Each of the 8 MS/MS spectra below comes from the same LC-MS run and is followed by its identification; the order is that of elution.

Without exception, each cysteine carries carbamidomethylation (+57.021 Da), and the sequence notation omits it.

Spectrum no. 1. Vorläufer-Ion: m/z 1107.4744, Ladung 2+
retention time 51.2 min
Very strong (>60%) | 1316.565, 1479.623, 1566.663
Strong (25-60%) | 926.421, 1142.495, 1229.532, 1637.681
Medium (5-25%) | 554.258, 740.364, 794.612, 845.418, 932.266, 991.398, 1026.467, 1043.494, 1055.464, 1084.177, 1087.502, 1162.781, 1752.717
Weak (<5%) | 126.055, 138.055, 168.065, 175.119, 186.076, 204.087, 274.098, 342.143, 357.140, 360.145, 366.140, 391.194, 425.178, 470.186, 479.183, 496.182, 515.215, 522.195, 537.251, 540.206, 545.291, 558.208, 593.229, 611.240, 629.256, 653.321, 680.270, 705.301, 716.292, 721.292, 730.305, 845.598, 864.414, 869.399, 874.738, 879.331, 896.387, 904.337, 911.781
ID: GGSTGTDASYSSSEGESVYTDR isolated at M+1
Reliability: 90%
Mods: none | Order not shown by the fragments: G1-T6, T20-D21
Ion assignments: 175.119 [y1], 342.143 [b5-H2O], 391.194 [y3], 554.258 [y4], 558.208 [b7-H2O], 629.256 [b8-H2O], 653.321 [y5], 716.292 [b9-H2O], 740.364 [y6], 869.399 [y7], 926.421 [y8], 1055.464 [y9], 1142.495 [y10], 1229.532 [y11], 1316.565 [y12], 1479.623 [y13], 1566.663 [y14], 1637.681 [y15], 1752.717 [y16]

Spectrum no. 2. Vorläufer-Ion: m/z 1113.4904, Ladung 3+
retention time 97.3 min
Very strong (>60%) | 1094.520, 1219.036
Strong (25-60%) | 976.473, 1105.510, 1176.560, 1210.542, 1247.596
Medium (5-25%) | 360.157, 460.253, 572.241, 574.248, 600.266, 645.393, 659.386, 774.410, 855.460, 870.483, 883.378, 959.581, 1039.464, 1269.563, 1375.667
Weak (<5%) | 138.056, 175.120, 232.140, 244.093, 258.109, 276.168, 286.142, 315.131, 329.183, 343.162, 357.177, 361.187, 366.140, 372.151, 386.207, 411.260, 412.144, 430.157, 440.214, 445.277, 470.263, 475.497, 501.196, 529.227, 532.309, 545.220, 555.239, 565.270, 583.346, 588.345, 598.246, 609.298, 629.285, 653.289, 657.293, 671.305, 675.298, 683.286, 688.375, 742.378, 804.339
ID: VADAGGEAETPFDVDTEEEQAAESDDAKVEGR isolated at M+1
Reliability: 99%
Mods: none | Order not shown by the fragments: V1-D3, G5-E7, P11-D13, V14-E19, S24-D25
Ion assignments: 175.120 [y1], 232.140 [y2], 244.093 [int(DAG)], 258.109 [int(EQ)], 286.142 [b3], 315.131 [int(ADAG)], 329.183 [a4], 357.177 [b4], 360.157 [int(PFD)], 361.187 [y3], 460.253 [y4], 574.248 [int(PFDVD)], 588.345 [y5], 600.266 [b7], 653.289 [b8-H2O], 659.386 [y6], 671.305 [b8], 675.298 [int(PFDVDT)], 774.410 [y7], 883.378 [b10-H2O], 976.473 [y9], 1039.464 [y19^2+], 1105.510 [y10], 1176.560 [y11], 1210.542 [y22-NH3^2+], 1219.036 [y22^2+], 1247.596 [y12], 1269.563 [y23^2+], 1375.667 [y13]

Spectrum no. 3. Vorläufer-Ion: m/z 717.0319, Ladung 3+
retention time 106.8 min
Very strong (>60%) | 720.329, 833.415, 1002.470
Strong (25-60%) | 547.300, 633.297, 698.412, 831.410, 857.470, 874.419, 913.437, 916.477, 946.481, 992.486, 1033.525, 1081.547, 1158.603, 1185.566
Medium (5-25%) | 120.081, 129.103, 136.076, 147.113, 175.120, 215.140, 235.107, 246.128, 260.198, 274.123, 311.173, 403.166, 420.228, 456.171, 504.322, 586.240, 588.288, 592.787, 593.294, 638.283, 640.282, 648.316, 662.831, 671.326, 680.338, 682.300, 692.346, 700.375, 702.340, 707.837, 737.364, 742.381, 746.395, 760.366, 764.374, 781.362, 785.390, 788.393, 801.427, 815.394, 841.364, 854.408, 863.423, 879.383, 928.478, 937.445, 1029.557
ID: VHPNVPDDQLSLLSSGANER isolated at M+1
Reliability: 90%
Mods: none | Order not shown by the fragments: V1-V5, P6-Q9, S11-L12, S15-E19
Ion assignments: 175.120 [y1], 311.173 [int(PNV)], 456.171 [int(PDDQ)], 547.300 [b5], 592.787 [b11-H2O^2+], 593.294 [b11-H2O^2+ M+1], 633.297 [y6], 638.283 [int(PNVPDD)], 720.329 [y7], 815.394 [y8-H2O], 833.415 [y8], 928.478 [y9-H2O], 1002.470 [b9], 1033.525 [y10], 1185.566 [b11-NH3]

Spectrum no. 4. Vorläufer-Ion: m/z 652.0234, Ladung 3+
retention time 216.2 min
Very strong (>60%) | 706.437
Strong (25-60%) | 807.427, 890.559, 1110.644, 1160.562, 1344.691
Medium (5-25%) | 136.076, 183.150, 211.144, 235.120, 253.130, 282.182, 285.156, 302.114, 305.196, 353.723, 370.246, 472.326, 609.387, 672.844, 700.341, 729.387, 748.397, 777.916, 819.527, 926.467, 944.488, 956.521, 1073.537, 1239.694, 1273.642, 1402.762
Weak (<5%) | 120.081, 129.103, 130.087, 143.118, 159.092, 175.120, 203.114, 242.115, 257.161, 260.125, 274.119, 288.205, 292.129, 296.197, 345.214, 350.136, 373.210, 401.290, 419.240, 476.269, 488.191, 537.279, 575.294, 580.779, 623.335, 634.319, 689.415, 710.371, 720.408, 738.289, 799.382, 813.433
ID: GGIGIPLALSEHPSFSLEK isolated at M+2
Reliability: 99%
Mods: none | Order not shown by the fragments: G1-G4, S16-K19
Ion assignments: 120.081 [F immonium], 129.103 [y1-H2O], 130.087 [y1-NH3], 257.161 [a4], 282.182 [int(PLA)], 285.156 [b4], 476.269 [y4], 580.779 [y10^2+], 623.335 [y5], 672.844 [y12^2+], 710.371 [y6], 729.387 [y13^2+], 777.916 [y14^2+], 807.427 [y7], 926.467 [y8-H2O], 944.488 [y8], 1073.537 [y9], 1160.562 [y10], 1273.642 [y11], 1344.691 [y12]

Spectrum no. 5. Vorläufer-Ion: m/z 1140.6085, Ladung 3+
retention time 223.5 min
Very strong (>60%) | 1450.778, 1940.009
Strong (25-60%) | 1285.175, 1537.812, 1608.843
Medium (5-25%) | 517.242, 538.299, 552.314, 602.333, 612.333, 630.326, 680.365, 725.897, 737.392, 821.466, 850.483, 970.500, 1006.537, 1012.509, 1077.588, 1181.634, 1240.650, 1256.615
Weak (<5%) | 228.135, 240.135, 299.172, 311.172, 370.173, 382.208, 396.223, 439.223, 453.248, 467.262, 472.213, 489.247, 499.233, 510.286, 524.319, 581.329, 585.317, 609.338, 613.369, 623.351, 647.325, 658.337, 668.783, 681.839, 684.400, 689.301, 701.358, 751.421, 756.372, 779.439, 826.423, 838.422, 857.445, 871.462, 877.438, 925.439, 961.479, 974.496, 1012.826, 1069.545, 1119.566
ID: GVAAPAAAAGLPGSGAFLPAYASPLYAGQHAGPVAAAK isolated at M+1
Reliability: 99%
Mods: none | Order not shown by the fragments: G1-A3, P12-L18, P19-Y21, P24-L25, G28-Q29, G32-K38
Ion assignments: 228.135 [b3], 240.135 [int(AAP)], 299.172 [b4], 311.172 [int(AAPA)], 370.173 [int(PGSGA)], 382.208 [int(PAAAA)], 396.223 [b5], 467.262 [b6], 517.242 [int(PGSGAF)], 538.299 [b7], 609.338 [b8], 613.369 [y7], 630.326 [int(PLYAGQ)], 680.365 [b9], 684.400 [y8], 725.897 [y15^2+], 737.392 [b10], 821.466 [y9], 850.483 [b11], 877.438 [y18-H2O^2+], 970.500 [y20^2+], 1006.537 [y11], 1077.588 [y12], 1240.650 [y13], 1285.175 [y27^2+], 1450.778 [y15], 1537.812 [y16], 1608.843 [y17], 1940.009 [y20]

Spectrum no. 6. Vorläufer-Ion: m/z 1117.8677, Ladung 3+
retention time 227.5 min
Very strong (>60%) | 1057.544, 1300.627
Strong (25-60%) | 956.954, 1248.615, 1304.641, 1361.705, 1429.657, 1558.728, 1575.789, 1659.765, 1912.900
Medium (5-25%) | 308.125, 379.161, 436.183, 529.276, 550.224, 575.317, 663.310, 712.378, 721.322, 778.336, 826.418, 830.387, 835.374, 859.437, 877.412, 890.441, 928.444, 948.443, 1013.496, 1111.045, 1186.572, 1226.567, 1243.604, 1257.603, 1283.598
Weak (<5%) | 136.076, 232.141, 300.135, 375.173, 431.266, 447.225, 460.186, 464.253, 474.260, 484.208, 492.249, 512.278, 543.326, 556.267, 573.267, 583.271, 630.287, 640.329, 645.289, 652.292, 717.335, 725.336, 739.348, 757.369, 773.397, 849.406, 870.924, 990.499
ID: SGYALCTLCVAEIGPVTEEGGEPTFHTLEGR isolated at M+1
Reliability: 99%
Mods: only the fixed ones | Order not shown by the fragments: S1-Y3, C6-E12, P15-V16, P23-T24, L28-E29, G30-R31
Ion assignments: 136.076 [Y immonium], 232.141 [y2], 308.125 [b3], 375.173 [int(LCT)], 379.161 [b4], 460.186 [int(CVAE)], 464.253 [a5], 474.260 [y4], 492.249 [b5], 529.276 [y9^2+], 575.317 [y5], 712.378 [y6], 830.387 [y15^2+], 859.437 [y7], 870.924 [y16-H2O^2+], 928.444 [y17^2+], 948.443 [y18-NH3^2+], 956.954 [y18^2+], 1013.496 [y19^2+], 1057.544 [y9], 1186.572 [y10], 1226.567 [y11-NH3], 1243.604 [y11], 1283.598 [y12-NH3], 1300.627 [y12], 1429.657 [y13], 1558.728 [y14], 1659.765 [y15], 1912.900 [y18]

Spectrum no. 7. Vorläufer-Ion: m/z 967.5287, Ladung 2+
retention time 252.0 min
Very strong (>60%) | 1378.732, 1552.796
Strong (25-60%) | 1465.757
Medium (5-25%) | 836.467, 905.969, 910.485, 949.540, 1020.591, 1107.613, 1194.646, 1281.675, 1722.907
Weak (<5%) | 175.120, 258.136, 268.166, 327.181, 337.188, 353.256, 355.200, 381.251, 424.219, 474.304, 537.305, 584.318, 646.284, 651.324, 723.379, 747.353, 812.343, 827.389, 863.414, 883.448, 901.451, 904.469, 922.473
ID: LPGLSSPSSSALGSFASLVR isolated at M+1
Reliability: 99%
Mods: none | Order not shown by the fragments: G13-A16, S17-V19
Ion assignments: 175.120 [y1], 268.166 [b3], 353.256 [a4], 355.200 [int(PGLS)], 381.251 [b4], 474.304 [y4], 537.305 [b6-H2O], 836.467 [y8], 910.485 [y19^2+], 949.540 [y9], 1020.591 [y10], 1107.613 [y11], 1194.646 [y12], 1281.675 [y13], 1378.732 [y14], 1465.757 [y15], 1552.796 [y16], 1722.907 [y18]

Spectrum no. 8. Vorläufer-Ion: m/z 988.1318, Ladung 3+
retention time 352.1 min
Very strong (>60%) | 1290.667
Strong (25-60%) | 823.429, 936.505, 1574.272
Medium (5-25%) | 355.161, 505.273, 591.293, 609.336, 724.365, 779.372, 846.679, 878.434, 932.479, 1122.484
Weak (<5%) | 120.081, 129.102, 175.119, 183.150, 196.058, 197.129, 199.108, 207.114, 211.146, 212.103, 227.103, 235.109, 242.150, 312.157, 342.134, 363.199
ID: ASSGSQSPDASFLSFSDPEQIVDFVTSR isolated at M+1
Reliability: 90%
Mods: none | Order not shown by the fragments: A1-F12, L13-D17, P18-Q20, F24-V25, T26-S27
Ion assignments: 120.081 [F immonium], 175.119 [y1], 199.108 [int(PE-CO)], 207.114 [int(SF-CO)], 227.103 [int(PE)], 235.109 [int(SF)], 242.150 [int(QI)], 355.161 [int(PEQ)], 363.199 [y3], 609.336 [y5], 724.365 [y6], 823.429 [y7], 936.505 [y8], 1122.484 [b12], 1290.667 [y11]

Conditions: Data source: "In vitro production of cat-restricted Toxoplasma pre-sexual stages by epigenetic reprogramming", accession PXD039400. Species listed for the study: Homo sapiens and Toxoplasma gondii RH. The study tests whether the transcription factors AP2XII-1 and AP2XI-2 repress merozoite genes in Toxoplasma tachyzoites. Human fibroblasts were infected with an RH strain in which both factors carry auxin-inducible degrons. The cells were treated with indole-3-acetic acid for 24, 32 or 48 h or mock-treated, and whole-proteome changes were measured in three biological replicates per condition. Sample conditions: strain: RH AP2XII-1 mAID / AP2XI-2 mAID; material: infected human foreskin fibroblast cells; genotype: AP2XII-1 and AP2XI-2 conditional double knockdown (auxin-inducible degron); treatment: indole-3-acetic acid (AP2 depletion); time: 48 h; medium: DMEM with 10% fetal bovine serum. Proteolysis: trypsin. Source instrument: Q Exactive HF.